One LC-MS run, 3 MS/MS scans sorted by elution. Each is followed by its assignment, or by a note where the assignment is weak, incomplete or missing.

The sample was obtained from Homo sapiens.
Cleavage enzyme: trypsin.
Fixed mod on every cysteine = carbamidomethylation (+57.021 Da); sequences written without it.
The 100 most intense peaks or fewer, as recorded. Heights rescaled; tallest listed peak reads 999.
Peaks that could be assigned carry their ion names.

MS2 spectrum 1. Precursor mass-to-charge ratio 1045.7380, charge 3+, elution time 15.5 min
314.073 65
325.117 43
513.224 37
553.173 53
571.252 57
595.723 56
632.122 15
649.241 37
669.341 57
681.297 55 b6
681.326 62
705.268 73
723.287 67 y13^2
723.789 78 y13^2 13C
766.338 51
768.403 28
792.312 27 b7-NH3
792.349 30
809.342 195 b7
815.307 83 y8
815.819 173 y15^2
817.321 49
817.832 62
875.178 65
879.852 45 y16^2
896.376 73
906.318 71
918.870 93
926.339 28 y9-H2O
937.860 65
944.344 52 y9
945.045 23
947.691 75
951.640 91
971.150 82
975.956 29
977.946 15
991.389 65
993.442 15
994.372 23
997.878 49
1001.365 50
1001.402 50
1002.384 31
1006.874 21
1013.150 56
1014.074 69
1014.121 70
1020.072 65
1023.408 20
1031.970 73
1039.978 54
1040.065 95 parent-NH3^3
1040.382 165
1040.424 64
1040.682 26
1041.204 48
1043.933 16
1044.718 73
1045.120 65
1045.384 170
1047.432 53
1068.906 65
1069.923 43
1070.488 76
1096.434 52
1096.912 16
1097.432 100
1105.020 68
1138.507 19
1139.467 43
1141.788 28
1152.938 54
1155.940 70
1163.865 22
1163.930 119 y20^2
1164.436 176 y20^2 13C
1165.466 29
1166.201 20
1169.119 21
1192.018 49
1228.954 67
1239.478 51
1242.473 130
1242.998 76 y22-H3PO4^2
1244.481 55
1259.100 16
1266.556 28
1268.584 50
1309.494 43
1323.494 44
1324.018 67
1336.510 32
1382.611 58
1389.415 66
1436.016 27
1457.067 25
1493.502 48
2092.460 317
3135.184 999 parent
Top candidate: QSSYSQQPY(ph)NNQGQQQNMESSGS(ph)QGGR
Posterior probability: 40%
Close rivals: QSSYSQQPY(ph)NNQGQQQNMESS(ph)GSQGGR 30%; QSSYSQQPY(ph)NNQGQQQNMES(ph)SGSQGGR 20%
The fragments leave the site open.
Neutral mass: 3134.192 Da

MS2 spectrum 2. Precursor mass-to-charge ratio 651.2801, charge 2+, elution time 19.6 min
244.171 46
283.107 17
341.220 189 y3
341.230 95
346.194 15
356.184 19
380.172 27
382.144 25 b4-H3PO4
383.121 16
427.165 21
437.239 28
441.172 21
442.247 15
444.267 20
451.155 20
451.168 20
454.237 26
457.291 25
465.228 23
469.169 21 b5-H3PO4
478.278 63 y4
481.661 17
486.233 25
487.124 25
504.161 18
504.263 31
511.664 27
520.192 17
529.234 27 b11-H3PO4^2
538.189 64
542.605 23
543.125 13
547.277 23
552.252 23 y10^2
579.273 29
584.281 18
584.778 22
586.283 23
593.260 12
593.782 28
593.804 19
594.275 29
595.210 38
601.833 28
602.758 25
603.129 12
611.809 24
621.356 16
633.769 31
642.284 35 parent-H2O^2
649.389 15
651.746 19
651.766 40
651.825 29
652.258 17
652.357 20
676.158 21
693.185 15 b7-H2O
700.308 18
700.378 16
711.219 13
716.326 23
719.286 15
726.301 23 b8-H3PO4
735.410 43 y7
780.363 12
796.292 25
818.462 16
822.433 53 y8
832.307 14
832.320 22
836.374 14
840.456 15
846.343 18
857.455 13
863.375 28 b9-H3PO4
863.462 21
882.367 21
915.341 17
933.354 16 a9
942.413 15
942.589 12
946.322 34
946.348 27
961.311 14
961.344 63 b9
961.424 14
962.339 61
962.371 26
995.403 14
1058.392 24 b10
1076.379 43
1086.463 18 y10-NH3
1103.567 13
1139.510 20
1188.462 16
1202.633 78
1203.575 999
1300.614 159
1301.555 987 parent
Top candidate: (pyro)-QSNS(ph)SSGLHPPK
Posterior probability: 75%
Close rivals: (pyro)-QS(ph)NSSSGLHPPK 10%; (pyro)-QSNSS(ph)SGLHPPK 5%
The fragments leave the site open.
Neutral mass: 1300.546 Da

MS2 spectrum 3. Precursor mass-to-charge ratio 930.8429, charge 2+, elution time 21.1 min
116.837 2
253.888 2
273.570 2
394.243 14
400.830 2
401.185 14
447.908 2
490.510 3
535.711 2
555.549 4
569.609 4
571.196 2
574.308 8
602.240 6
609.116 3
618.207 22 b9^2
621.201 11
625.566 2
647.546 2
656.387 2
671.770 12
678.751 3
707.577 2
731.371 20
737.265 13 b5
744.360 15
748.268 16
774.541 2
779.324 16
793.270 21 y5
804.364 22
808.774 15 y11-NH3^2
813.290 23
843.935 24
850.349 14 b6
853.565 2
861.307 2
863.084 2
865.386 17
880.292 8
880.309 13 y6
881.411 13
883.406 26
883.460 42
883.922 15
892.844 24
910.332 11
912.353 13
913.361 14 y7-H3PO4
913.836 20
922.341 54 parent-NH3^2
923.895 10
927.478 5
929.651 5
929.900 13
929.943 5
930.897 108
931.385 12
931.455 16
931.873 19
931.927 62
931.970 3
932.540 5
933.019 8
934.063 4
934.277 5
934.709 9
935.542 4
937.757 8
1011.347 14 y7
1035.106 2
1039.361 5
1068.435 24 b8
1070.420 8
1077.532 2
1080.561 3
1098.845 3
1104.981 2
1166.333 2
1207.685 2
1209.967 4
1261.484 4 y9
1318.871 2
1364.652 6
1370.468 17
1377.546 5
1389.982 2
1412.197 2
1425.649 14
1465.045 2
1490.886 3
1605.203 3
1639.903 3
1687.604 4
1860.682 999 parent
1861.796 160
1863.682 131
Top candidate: VQEY(ph)HIMSS(ph)CYQR
Posterior probability: 70%
Close rivals: VQEY(ph)HIMSSCY(ph)QR 20%
The fragments leave the site open.
Neutral mass: 1859.671 Da